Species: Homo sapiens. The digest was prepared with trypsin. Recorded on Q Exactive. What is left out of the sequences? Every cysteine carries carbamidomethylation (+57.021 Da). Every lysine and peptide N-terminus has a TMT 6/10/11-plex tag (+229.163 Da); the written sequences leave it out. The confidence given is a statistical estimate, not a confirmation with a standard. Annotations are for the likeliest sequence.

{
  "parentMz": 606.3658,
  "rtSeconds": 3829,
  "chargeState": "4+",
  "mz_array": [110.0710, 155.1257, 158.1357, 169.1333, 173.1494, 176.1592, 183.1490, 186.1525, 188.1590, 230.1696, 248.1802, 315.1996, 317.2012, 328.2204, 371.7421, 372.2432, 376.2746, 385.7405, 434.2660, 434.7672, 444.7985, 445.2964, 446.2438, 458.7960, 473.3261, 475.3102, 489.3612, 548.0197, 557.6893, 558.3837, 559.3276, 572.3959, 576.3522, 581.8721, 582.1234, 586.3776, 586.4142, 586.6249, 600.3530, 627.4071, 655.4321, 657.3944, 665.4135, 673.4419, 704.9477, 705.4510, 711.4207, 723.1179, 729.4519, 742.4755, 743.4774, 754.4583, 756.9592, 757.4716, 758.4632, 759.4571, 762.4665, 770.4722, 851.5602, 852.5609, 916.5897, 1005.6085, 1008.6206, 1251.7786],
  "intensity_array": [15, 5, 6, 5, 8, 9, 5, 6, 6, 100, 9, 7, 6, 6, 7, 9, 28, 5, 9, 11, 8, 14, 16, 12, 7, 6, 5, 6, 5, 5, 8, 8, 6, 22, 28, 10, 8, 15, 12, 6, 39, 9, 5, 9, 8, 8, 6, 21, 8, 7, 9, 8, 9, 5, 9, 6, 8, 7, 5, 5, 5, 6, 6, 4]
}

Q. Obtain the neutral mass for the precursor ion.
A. Neutral mass = 4 × (m/z − 1.00728) = 2421.434 Da.

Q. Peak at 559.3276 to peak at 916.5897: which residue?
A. The spacing of 357.2621 matches lysine (K) with a TMT 6/10/11-plex tag, whose residue mass is 357.2579.

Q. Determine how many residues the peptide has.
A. Its length is 13 residues.

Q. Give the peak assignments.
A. 376.2746 y1 | 317.2012 b1 | 446.2438 b2 | 559.3276 b3 | 916.5897 b4 | 458.7960 b4^2 | 600.3530 b7^2 | 445.2964 y2-H3PO4 | 558.3837 y3-H3PO4 | 655.4321 y4-H3PO4 | 328.2204 y4-H3PO4^2 | 704.9477 y9-H3PO4^2 | 581.8721 p-H3PO4^4 | 230.1696 intact tag | 582.1234 p-H3PO4^4 M+1 | 705.4510 y9-H3PO4^2 M+1

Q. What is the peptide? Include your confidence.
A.
  SELKPGELKPLS[+79.9663]K (firm)

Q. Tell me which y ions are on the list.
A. y1.

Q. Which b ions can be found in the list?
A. b1, b2, b3, b4 and b7.

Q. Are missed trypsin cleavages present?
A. No, none.

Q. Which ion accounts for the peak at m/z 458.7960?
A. The identity of the m/z 458.7960 peak is b4^2: the first 4 residues (SELK), charge 2+.